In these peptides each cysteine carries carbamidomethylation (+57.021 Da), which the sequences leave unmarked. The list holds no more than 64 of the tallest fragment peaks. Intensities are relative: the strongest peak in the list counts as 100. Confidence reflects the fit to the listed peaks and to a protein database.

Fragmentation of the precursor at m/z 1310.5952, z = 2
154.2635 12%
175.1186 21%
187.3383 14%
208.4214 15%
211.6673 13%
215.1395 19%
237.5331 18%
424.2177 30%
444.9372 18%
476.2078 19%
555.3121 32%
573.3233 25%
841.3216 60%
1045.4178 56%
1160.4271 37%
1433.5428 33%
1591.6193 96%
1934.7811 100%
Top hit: TLISSAITNQGTCLDGFSYDDADR
Confidence in the match: fairly high
Could also be: none
Modified residues: only the fixed ones
Chemical formula: C109H170N30O43S
Theoretical neutral mass: 2619.1759 Da
Error: -0.0 ppm
Intensity explained: 81%
Bond coverage: 10 of 23
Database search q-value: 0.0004
Observed mass: 2619.176 Da
Order not fixed by the main ion series: T1-L2, I3-A6, T8-Q10, G11-T12, C13-L14, G16-F17, S18-D20, D21-D23
Ions assigned:
154.2635 12% unknown
175.1186 21% y1
187.3383 14% unknown
208.4214 15% unknown
211.6673 13% unknown
215.1395 19% b2
237.5331 18% unknown
424.2177 30% unknown
444.9372 18% unknown
476.2078 19% y4
555.3121 32% b6-H2O
573.3233 25% b6
841.3216 60% y7
1045.4178 56% y9
1160.4271 37% y10
1433.5428 33% y12
1591.6193 96% y14
1934.7811 100% y17

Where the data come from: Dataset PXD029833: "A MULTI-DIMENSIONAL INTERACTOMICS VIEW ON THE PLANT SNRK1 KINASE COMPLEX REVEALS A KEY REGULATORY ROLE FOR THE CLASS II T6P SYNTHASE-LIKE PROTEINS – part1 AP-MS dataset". The sample material stems from Arabidopsis thaliana. Proteins were proteolysed with trypsin.